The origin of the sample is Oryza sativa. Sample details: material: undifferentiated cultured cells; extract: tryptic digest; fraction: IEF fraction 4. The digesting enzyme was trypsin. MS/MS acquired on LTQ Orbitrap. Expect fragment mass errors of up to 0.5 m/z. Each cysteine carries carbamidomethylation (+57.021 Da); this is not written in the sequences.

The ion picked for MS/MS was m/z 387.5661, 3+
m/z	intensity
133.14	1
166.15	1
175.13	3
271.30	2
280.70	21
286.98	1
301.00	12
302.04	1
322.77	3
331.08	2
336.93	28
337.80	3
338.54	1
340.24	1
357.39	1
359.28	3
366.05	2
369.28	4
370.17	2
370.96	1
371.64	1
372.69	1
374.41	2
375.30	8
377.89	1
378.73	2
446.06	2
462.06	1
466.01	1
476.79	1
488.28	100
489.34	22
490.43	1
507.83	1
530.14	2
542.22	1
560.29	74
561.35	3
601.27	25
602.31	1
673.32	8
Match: RFALLADNLK
Estimated confidence: 0.99
Other contenders: none
PTMs: none | Chemical formula: C53H89N15O14 | Matched intensity: 79% | Backbone bonds with an ion: 5 of 9 | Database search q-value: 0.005 | Source protein: Peroxiredoxin-2C (PRXIIC, Q9FR35) | Position in protein: 129-138 | Residues whose order the peaks leave open: R1-A3, N8-K10
Marked peaks: y5²⁺ 280.70 | b5²⁺ 301.00 | b6²⁺ 336.93 | y3 374.41 | b3 375.30 | b4 488.28 | y5 560.29 | y5 isotope 561.35 | b5 601.27 | b5 isotope 602.31 | y6 673.32